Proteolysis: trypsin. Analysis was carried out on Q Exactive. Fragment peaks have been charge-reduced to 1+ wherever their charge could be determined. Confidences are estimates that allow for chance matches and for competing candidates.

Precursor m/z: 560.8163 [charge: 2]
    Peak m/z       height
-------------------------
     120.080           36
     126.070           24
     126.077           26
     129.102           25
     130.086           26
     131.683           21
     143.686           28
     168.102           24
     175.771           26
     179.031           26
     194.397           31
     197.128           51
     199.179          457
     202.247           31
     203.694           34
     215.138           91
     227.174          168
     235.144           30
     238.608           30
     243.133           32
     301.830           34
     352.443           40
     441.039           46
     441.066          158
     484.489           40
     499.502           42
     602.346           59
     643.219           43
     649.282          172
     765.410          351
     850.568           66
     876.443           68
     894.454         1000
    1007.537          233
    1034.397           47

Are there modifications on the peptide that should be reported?
No, there is none to report.

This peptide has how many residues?
Its length is 9 residues.

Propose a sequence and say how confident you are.
LLEYDQLVK (prob. 0.99)

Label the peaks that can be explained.
mz,ion
894.45,y7+
199.18,a2+
765.41,y6+
1007.54,y8+
227.17,b2+
215.14,int. LE-CO
876.44,y7-H2O+
602.35,y5+
243.13,int. LE
130.09,y1-NH3+
129.10,y1-H2O+

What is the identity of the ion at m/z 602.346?
The ion y5+ gives the peak at m/z 602.346; it corresponds to the last 5 residues (DQLVK), charge 1+.

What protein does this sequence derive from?
Type IV inositol polyphosphate 5-phosphatase 3 (IP5P3, Q8H0Z6), residues 545 to 553; number of other genes with the same peptide: 3.